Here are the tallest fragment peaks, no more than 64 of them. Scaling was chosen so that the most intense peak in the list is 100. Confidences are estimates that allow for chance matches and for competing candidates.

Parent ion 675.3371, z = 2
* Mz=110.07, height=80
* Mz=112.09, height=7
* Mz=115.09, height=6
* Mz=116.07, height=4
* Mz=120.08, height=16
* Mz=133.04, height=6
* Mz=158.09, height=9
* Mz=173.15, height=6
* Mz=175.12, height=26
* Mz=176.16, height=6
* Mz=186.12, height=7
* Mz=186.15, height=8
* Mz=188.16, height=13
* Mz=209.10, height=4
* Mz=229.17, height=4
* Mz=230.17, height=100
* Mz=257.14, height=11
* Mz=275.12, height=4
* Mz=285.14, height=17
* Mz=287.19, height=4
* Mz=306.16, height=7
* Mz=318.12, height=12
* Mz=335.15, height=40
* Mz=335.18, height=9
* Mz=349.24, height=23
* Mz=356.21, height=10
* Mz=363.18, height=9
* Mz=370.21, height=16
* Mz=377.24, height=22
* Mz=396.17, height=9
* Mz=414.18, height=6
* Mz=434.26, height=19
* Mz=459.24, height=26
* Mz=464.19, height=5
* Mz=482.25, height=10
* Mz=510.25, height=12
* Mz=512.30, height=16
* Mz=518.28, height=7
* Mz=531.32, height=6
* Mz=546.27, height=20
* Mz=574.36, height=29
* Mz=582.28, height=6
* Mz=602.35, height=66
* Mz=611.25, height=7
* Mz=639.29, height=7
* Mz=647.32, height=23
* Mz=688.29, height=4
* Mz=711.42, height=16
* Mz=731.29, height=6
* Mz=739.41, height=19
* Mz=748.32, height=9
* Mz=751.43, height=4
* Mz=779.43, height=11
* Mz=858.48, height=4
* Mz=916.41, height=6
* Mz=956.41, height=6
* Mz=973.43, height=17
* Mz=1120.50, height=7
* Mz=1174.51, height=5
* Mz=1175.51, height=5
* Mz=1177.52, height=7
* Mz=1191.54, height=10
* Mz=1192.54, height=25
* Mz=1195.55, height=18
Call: [+229.1629]-FGPAHFEC[+57.0215]R [0.99]
PTMs: a TMT 6/10/11-plex tag on the N-terminus and carbamidomethylation on C8
Intensity explained: 66%
Cleavages seen: 8 of 8
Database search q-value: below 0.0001
Observed mass: 1348.660 Da
Residues whose order the peaks leave open: none
Matched peaks: imm(H) = 110.07, imm(R-NH3) = 112.09, imm(F) = 120.08, imm(C(cam)) = 133.04, y1-NH3 = 158.09, y1 = 175.12, AH internal = 209.10, intact tag = 230.17, HF-CO internal = 257.14, HF internal = 285.14, PAH internal = 306.16, y2-NH3 = 318.12, y2 = 335.15, a1 = 349.24, GPAH internal = 363.18, b5^2 = 370.21, b1 = 377.24, HFE-H2O internal = 396.17, HFE internal = 414.18, b2 = 434.26, y3 = 464.19, b3 = 531.32, a4 = 574.36, b4 = 602.35, a5 = 711.42, y5-NH3 = 731.29, b5 = 739.41, y5 = 748.32, y7 = 916.41, y8-NH3 = 956.41, y8 = 973.43

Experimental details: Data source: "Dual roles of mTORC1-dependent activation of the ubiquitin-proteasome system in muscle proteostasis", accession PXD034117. Derived from Mus musculus. Sample conditions: material: skeletal muscle. The sample was digested using trypsin. Spectra were acquired on Q Exactive HF.